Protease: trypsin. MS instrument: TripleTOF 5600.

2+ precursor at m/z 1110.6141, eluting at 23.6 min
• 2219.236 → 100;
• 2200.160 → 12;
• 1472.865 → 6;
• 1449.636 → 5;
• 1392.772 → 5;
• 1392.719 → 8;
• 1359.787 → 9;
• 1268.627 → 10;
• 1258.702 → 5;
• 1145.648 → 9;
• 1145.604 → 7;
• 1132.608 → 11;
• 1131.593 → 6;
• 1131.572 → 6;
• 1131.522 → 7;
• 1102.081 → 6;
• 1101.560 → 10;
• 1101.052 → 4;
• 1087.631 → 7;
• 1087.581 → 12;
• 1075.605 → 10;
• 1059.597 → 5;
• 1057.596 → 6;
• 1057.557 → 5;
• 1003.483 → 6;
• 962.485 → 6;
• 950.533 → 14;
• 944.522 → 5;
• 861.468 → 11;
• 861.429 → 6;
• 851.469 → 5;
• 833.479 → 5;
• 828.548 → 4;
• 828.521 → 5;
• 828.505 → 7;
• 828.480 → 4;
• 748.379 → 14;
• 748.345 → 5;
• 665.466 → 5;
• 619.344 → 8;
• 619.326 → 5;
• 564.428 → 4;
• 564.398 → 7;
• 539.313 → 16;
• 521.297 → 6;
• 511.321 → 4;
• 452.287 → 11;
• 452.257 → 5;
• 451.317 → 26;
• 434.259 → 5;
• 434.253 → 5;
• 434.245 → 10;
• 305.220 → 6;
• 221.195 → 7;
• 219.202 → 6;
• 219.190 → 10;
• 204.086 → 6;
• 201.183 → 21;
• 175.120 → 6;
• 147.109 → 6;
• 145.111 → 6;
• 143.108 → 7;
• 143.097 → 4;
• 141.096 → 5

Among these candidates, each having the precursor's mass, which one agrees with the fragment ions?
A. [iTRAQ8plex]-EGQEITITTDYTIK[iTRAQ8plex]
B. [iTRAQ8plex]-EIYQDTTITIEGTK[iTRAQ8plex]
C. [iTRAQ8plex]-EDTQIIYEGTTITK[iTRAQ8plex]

A, [iTRAQ8plex]-EGQEITITTDYTIK[iTRAQ8plex].

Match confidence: secure
Interpreted peaks: 434.253 = b1, 451.317 = y1, 564.398 = y2, 619.344 = b3, 748.379 = b4, 828.505 = y4, 861.468 = b5, 1057.596 = b7-H2O, 1075.605 = b7, 1102.081 = precursor-NH3²⁺, 1145.648 = y7, 1258.702 = y8, 1359.787 = y9, 1392.719 = b10, 1472.865 = y10